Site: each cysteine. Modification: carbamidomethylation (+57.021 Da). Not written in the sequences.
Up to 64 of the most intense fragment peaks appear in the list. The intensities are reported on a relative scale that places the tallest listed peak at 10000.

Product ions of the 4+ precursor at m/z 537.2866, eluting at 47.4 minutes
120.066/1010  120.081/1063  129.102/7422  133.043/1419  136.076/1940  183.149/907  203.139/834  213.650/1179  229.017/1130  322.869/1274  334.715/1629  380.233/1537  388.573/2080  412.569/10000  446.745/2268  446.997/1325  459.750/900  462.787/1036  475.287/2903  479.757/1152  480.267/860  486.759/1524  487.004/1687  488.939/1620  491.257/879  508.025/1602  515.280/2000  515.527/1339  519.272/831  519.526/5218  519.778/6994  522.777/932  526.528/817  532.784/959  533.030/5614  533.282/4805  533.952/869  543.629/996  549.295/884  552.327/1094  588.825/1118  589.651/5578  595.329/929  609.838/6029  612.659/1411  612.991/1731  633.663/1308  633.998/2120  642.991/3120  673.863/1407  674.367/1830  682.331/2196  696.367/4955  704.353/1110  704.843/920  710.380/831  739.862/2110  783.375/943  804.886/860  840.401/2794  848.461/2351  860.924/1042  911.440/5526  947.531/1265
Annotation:
203.139	y2 +LA
519.272	y4 +RC
682.331	y5 +Y
783.375	y6 +T
840.401	y7 +G
911.440	y8 +A
704.353	y13^2+
739.862	y14^2+ +A
860.924	y16^2+ +LE
213.650	b3^2+ +RLR
334.715	b5^2+ +LE
322.869	b8^3+ +AAR
412.569	b11^3+ +PGD
488.939	b14^3+ +AGT
595.329	b16^3+ +YR
475.287	b8-NH3^2+
552.327	b10-NH3^2+
609.838	b11-NH3^2+
673.863	b13-NH3^2+
532.784	parent-H2O^4+
533.030	parent-NH3^4+
133.043	imm(C(cam))
136.076	imm(Y)
533.282	parent-NH3^4+ 13C
674.367	b13-NH3^2+ 13C
Interpretation: RLRLEAARPGDAGTYRCLA
Conf.: very high
Modifications: only the fixed ones
Precursor error: -2.4 ppm
Backbone bonds with an ion: 11 of 18
Measured neutral mass: 2145.117 Da
Cleavage: one end was not made by the enzyme

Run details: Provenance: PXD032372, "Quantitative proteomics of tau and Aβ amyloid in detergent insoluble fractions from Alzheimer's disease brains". This sample is of Homo sapiens origin. Sample conditions: material: frontal cortex; clinical group: Alzheimer's disease. The protease here was Lys-N. The instrument in this experiment was Orbitrap Eclipse; ions were fragmented by HCD.